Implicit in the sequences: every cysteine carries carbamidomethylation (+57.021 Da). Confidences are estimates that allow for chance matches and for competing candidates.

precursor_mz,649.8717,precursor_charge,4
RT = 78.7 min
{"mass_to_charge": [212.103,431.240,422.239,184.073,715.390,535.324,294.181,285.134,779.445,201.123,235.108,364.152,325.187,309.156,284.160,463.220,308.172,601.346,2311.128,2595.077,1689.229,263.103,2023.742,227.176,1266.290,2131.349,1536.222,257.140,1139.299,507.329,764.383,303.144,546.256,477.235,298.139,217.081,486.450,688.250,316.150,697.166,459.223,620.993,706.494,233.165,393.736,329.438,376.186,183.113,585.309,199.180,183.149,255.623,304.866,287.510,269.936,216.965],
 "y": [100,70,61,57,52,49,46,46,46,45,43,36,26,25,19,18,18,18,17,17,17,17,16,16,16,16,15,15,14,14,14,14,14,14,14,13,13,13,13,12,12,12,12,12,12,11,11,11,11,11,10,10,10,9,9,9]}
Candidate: VTDFLTSLPPNLLLMLINAVHFK (90%)
Chemical formula: C123H198N28O31S
Monoisotopic mass: 2595.4499 Da
Share of listed intensity explained: 43%
Bonds covered: 8 of 22
Marked peaks: 431.240 = y3, 422.239 = internal-LPPN, 715.390 = y6, 535.324 = internal-PPNLL, 294.181 = y2, 201.123 = b2, 364.152 = internal-TDF, 325.187 = internal-PNL, 309.156 = internal-PPN, 463.220 = b4, 308.172 = internal-AVH, 601.346 = y5, 764.383 = b7, 477.235 = internal-TDFL, 298.139 = b3-H2O, 316.150 = b3, 376.186 = internal-DFL, 183.113 = b2-H2O

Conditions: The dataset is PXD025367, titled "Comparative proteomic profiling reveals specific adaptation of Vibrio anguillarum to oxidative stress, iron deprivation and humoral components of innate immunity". Conditions of this sample: organism: Vibrio anguillarum. The protease here was trypsin. Precursors were fragmented using HCD; instrument: Q Exactive.